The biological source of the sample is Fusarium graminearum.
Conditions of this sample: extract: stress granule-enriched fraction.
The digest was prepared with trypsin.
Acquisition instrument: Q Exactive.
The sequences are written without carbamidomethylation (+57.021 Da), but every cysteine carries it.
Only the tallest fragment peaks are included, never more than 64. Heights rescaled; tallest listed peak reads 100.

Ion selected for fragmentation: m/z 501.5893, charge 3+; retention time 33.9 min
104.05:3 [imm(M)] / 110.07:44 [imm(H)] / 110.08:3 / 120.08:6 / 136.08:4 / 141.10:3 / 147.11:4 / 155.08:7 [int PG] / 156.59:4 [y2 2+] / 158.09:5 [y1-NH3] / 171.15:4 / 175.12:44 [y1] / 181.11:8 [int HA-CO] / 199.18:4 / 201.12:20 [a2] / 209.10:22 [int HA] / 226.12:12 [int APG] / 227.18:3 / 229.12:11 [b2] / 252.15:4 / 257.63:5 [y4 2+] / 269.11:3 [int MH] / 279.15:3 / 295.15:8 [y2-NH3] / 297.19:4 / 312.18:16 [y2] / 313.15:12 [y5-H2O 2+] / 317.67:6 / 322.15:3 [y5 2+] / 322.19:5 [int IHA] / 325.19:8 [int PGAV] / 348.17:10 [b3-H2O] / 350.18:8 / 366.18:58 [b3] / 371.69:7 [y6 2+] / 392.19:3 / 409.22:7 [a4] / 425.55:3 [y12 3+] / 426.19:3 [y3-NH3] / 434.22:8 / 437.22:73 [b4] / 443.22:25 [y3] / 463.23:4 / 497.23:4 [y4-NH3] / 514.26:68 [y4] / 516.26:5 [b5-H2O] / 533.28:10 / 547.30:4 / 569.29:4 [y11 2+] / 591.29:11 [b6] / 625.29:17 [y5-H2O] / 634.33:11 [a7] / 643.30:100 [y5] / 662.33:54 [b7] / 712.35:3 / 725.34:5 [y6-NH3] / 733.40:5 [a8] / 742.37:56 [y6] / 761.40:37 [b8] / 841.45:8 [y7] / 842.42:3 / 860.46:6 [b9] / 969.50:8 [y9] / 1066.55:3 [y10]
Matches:
* DIHAPGAVVEAMHR, probability 99%
PTMs: none
Calculated monoisotopic mass: 1501.7460 Da
Error: +0.1 ppm
Share of listed intensity explained: 90%
Bonds covered: 12 of 13
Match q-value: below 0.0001
Source protein: Band 7 domain-containing protein (FUG_LOCUS89535, A0A2H3H408)
Taxon: Gibberella zeae
Observed mass: 1501.746 Da
Order taken from the database: D1-I2